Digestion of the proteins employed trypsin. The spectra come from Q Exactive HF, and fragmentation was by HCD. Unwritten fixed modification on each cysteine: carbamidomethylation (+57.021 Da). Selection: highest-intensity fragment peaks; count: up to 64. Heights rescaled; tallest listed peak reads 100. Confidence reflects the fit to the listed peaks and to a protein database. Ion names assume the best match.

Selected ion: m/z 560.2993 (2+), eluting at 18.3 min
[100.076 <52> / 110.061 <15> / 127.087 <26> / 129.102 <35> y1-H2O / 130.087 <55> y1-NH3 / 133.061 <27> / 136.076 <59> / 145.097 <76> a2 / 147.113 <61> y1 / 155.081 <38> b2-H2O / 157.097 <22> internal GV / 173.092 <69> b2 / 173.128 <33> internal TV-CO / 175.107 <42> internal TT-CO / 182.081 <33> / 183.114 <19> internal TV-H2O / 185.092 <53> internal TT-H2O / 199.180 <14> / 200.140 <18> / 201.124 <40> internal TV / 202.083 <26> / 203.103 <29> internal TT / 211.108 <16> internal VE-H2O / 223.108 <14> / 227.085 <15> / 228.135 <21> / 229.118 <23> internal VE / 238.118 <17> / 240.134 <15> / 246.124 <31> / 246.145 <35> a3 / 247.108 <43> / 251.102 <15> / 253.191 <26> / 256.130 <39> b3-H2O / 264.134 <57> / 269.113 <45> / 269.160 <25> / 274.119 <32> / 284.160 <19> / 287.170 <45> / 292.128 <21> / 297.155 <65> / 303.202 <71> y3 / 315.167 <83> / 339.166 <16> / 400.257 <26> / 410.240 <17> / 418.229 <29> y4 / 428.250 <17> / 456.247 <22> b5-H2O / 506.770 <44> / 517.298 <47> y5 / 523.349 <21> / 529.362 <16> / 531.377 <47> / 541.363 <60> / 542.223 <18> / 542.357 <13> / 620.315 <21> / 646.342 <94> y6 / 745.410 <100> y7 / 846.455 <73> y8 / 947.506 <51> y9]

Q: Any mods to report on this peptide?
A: No modifications to list.

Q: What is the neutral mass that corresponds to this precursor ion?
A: 1118.584 Da, found by subtracting 1.00728 from the m/z and multiplying the difference by 2.

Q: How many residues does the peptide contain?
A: Peptide length = 11 residues.

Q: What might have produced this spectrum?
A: ATTTVEVDGVK 99%

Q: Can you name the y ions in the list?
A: y1, y3, y4, y5, y6, y7, y8 and y9.

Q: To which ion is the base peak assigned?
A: m/z 745.410 is identified as y7, representing the last 7 residues (VEVDGVK), charge 1+.

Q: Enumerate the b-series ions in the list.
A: b2.

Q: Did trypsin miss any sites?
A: No missed cleavages.